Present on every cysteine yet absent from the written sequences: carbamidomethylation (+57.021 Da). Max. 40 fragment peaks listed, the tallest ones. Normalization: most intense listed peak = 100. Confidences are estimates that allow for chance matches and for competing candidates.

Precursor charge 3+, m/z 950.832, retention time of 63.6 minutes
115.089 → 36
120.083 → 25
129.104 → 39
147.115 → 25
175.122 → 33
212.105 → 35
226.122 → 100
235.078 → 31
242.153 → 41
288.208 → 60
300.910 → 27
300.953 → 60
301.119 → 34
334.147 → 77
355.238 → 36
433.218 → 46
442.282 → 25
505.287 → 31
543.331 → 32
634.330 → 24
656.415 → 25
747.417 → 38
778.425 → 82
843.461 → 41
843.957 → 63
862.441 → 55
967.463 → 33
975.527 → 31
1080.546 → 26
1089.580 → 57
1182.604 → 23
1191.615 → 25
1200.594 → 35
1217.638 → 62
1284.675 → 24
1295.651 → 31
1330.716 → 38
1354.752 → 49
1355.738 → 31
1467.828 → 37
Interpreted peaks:
- y(1) +K, 147.115
- y(4) +NML, 505.287
- y(5) +E, 634.330
- y(6) +I, 747.417
- y(7) +D, 862.441
- y(8) +L, 975.527
- y(9) +N, 1089.580
- y(10) +Q, 1217.638
- y(11) +I, 1330.716
- y(13)^2 +PQ, 778.425
- b(3) +AND, 301.119
- b(8), 967.463
- b(9) +L, 1080.546
- b(11) +TN, 1295.651
- y(1)-H2O, 129.104
- y(10)-NH3, 1200.594
- immonium F, 120.083
First choice: ANDYFDKLLTNPQIQNLDIENMLK (firm)
PTMs: none; Chemical formula: C126H200N32O41S; Theoretical neutral mass: 2849.4269 Da; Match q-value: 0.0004; Measured neutral mass: 2849.474 Da; Order not shown by the fragments: A1-D3, Y4-L8, T10-N11, P12-Q13, N21-L23

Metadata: Sample conditions: material: bacterial cells; medium: meat simulation medium; time: exponential growth phase. Proteins were digested with trypsin. Acquisition: HCD on Q Exactive HF-X.